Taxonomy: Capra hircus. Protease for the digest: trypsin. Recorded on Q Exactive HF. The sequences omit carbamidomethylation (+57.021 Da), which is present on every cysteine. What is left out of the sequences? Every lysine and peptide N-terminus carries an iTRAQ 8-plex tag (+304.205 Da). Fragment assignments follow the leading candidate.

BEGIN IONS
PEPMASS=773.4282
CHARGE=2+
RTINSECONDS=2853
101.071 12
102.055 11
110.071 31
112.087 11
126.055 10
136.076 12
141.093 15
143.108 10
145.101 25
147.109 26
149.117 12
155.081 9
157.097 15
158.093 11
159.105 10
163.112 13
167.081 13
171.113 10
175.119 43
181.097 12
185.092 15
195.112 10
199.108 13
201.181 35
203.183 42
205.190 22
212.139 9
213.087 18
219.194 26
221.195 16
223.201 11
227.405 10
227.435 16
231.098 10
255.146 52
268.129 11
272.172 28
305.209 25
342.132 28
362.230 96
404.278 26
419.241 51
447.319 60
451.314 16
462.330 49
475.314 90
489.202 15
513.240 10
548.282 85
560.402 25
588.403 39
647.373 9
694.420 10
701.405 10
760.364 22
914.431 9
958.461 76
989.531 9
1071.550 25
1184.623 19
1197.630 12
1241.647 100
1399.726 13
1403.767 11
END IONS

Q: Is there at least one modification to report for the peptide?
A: No, none to report.

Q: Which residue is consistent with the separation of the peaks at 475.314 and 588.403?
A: The residue mass of leucine or isoleucine (L/I) is 113.084, which matches the gap of 113.089.

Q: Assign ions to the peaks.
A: [(175.119, "y1"), (272.172, "y2"), (419.241, "y3"), (548.282, "y4"), (760.364, "y6"), (958.461, "y8"), (1071.550, "y9"), (1184.623, "y10"), (362.230, "b1"), (475.314, "b2"), (588.403, "b3"), (158.093, "y1-17"), (255.146, "y2-17"), (447.319, "a2"), (560.402, "a3"), (171.113, "internal PT-28"), (181.097, "internal PT-18"), (185.092, "internal PD-28"), (199.108, "internal PT"), (213.087, "internal PD"), (342.132, "internal PDE"), (489.202, "internal PDEF"), (102.055, "immonium E"), (112.087, "immonium R-17")]

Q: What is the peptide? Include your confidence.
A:
- GLLPTPDEFPR, probability 0.99

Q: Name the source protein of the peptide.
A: pre-mRNA 3' end processing protein WDR33 (WDR33, A0A452F8G8), residues 1162 to 1172.